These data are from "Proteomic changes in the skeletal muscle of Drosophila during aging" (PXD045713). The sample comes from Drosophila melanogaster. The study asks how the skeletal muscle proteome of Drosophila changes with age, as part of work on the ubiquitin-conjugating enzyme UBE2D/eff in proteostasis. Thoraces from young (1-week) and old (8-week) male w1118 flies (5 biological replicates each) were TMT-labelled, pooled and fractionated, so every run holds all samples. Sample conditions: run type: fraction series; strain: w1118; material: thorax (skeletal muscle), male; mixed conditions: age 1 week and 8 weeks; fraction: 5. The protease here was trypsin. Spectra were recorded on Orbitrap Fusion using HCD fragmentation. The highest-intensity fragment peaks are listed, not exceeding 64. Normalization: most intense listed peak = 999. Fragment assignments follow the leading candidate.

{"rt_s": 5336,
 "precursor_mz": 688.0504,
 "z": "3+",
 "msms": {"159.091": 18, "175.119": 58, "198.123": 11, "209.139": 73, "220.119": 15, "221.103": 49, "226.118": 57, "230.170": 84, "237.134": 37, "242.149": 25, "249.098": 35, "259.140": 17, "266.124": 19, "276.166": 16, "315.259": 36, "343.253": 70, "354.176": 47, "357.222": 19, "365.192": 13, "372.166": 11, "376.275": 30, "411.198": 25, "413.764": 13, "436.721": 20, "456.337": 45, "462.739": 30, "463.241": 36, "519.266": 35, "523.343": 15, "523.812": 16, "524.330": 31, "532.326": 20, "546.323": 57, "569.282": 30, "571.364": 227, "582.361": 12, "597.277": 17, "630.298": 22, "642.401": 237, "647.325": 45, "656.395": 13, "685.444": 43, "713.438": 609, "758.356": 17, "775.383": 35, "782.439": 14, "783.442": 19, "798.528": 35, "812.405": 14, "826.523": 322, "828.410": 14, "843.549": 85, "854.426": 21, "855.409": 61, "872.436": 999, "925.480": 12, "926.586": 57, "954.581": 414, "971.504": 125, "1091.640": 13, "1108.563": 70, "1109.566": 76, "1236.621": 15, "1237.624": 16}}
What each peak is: W immonium = 159.091, y(1) = 175.119, internal-PQ-CO = 198.123, internal-HV-CO = 209.139, internal-PQ = 226.118, tag ion = 230.170, internal-HV = 237.134, internal-LQ = 242.149, y(2)-NH3 = 259.140, internal-QH = 266.124, y(2) = 276.166, a(1) = 315.259, b(1) = 343.253, internal-PQQ = 354.176, internal-QHV = 365.192, internal-QGW = 372.166, internal-PQQG = 411.198, y(7) 2+ = 436.721, b(2) = 456.337, y(4) = 519.266, b(8) 2+ = 546.323, b(3) = 571.364, internal-PQQGW = 597.277, y(5)-NH3 = 630.298, b(4) = 642.401, y(5) = 647.325, a(5) = 685.444, b(5) = 713.438, y(6)-NH3 = 758.356, y(6) = 775.383, a(6) = 798.528, b(6) = 826.523, y(7)-H2O = 854.426, y(7)-NH3 = 855.409, y(7) = 872.436, a(7) = 926.586, b(7) = 954.581, y(8) = 971.504, b(8) = 1091.640, y(9) = 1108.563, y(9) iso1 = 1109.566, y(10) = 1236.621, y(10) iso1 = 1237.624
Best match: [TMT6plex]-ILDAALQHVPQQGWTR [very strong, 99%]
Mods: a TMT 6/10/11-plex tag on the N-terminus; Elemental formula: C90[13C]4H149N26[15N]O25; Monoisotopic mass: 2061.1322 Da; Explained intensity: 89%; Backbone bonds with an ion: 14 of 15; Species: Drosophila melanogaster; Neutral mass: 2061.129 Da; Order not fixed by the main ion series: G13-W14